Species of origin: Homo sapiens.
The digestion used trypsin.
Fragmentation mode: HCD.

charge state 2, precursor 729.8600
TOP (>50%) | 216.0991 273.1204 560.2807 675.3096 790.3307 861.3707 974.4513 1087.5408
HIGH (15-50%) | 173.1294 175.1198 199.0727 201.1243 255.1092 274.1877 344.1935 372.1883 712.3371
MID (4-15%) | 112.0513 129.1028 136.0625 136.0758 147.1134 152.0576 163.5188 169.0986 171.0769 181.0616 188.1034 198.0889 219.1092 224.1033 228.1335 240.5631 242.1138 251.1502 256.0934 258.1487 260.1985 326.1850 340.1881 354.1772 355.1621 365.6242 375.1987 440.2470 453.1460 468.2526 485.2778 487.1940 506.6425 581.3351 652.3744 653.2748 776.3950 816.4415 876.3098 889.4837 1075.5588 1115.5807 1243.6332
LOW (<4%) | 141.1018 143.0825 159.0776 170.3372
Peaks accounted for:
| m/z | ion |
|---|---|
| 175.1198 | y1 |
| 375.1987 | y3 |
| 560.2807 | y5 |
| 675.3096 | y6 |
| 790.3307 | y7 |
| 861.3707 | y8 |
| 974.4513 | y9 |
| 1087.5408 | y10 |
| 1243.6332 | y12 |
| 216.0991 | b2 |
| 273.1204 | b3 |
| 372.1883 | b4 |
| 485.2778 | b5 |
| 198.0889 | b2-H2O |
| 199.0727 | b2-NH3 |
| 255.1092 | b3-H2O |
| 256.0934 | b3-NH3 |
| 354.1772 | b4-H2O |
| 355.1621 | b4-NH3 |
| 468.2526 | b5-NH3 |
| 581.3351 | b6-NH3 |
| 652.3744 | b7-NH3 |
| 188.1034 | a2 |
| 344.1935 | a4 |
| 159.0776 | int(TG) |
Interpretation: NTGVILAN(+0.98)DANAER (probable, 90%)
Modified residues: deamidation on N8
Formula: C59H99N19O24
Calculated monoisotopic mass: 1457.7110 Da
Mass error: -3.8 ppm
Bonds covered: 10 of 13
Precursor neutral mass: 1457.705 Da
Stretches of unproven order: N1-T2, A10-N11, A12-E13